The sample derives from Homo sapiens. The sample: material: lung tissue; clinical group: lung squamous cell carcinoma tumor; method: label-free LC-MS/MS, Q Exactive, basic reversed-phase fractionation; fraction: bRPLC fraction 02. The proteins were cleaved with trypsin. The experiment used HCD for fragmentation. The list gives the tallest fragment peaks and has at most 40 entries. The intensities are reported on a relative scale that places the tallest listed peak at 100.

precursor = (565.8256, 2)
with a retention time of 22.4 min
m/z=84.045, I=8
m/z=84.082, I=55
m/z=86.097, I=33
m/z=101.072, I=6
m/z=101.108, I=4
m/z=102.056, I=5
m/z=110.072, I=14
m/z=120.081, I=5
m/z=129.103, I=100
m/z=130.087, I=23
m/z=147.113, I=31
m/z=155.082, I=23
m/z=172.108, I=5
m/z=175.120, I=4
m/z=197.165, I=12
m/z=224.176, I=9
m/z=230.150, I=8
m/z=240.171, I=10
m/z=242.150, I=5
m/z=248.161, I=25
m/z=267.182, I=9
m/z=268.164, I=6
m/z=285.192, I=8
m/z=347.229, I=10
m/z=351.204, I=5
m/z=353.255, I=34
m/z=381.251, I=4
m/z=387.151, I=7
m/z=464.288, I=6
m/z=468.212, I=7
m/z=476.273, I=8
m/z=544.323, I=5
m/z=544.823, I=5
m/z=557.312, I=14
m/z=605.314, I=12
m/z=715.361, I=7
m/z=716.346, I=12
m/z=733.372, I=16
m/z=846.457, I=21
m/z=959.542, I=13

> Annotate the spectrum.
ion	m/z
y1	147.113
y2	248.161
y3	347.229
y4	476.273
y5	605.314
y6	733.372
y7	846.457
y8	959.542
b1	172.108
b2	285.192
y1-H2O	129.103
y1-NH3	130.087
y2-H2O	230.150
y6-H2O	715.361
y6-NH3	716.346
b2-H2O	267.182
b2-NH3	268.164
b3-NH3	381.251
precursor-NH3^2	557.312
internal LQ	242.150
internal QEE	387.151
imm. E-H2O	84.045
imm. K-NH3	84.082
imm. L/I	86.097
imm. Q	101.072
imm. K	101.108
imm. E	102.056

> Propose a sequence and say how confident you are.
[Carbamyl]-KLLQEEVTK
How sure: 99%

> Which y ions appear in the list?
y1, y2, y3, y4, y5, y6, y7 and y8.

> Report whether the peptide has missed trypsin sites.
missed=1; after K1.

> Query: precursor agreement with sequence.
The theoretical value, m/z 565.8244, yields a relative error of +2.1 ppm.

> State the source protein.
Periostin (POSTN, Q15063), residues 778 to 786.